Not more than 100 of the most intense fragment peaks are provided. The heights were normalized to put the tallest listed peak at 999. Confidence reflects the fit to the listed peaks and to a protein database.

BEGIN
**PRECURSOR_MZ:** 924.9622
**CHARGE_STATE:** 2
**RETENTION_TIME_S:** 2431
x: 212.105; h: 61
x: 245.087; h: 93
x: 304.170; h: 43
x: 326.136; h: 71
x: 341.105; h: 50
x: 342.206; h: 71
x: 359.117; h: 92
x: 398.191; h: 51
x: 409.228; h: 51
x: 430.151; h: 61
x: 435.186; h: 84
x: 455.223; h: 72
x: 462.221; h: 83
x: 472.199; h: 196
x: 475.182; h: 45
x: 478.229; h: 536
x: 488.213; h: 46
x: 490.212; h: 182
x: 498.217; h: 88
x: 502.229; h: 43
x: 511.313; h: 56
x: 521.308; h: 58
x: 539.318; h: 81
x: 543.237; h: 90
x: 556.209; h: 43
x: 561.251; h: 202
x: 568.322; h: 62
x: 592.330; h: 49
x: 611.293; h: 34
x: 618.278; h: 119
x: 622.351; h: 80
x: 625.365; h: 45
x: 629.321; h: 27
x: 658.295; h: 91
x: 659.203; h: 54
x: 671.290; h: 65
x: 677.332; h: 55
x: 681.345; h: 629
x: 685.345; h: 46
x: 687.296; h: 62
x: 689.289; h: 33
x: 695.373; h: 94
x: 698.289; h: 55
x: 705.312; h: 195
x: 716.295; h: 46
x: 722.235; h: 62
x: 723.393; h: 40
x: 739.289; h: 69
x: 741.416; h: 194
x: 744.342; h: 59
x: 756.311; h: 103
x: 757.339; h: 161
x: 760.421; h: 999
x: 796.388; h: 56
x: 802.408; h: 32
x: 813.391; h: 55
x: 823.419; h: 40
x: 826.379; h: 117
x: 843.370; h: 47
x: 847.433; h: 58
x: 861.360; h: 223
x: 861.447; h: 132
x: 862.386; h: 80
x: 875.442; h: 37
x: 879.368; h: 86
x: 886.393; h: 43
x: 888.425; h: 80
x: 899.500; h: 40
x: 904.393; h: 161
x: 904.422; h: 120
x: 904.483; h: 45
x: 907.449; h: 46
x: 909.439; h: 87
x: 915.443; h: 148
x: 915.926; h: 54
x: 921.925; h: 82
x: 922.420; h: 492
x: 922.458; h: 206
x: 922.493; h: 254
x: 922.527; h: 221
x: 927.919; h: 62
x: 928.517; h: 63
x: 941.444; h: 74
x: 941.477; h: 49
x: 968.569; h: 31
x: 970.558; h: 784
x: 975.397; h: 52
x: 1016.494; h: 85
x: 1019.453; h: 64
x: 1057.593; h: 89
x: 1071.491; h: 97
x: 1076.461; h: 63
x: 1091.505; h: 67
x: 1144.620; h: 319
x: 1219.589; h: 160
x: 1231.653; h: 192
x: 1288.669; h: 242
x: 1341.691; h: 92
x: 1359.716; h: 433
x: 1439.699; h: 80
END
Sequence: DSSSIAGSSSPIPATVSTGK
Conf.: 90%
PTMs: none; Molecular formula: C76H129N21O32; Calculated mass: 1847.9113 Da; Precursor error: -0.8 ppm; Share of listed intensity explained: 40%; Bond coverage: 8 of 19; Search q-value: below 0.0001; Observed mass: 1847.910 Da; Residues the ladder does not order: D1-I5, P11-I12, P13-A14, T15-K20
Annotated peaks:
592.330: y6
760.421: y8
970.558: y10
1057.593: y11
1144.620: y12
1231.653: y13
1288.669: y14
1359.716: y15
490.212: b5
561.251: b6
618.278: b7
705.312: b8
879.368: b10
1341.691: y15-H2O
359.117: b4-H2O
472.199: b5-H2O
543.237: b6-H2O
687.296: b8-H2O
861.360: b10-H2O
1071.491: b12-H2O
1439.699: b16-H2O
462.221: a5

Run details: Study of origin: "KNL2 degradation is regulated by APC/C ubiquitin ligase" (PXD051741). The biological material was derived from Arabidopsis thaliana. Recorded for this sample: extract: IgG bead affinity purification, in-gel tryptic digest. Peptides were generated by digestion with trypsin. MS used: maXis.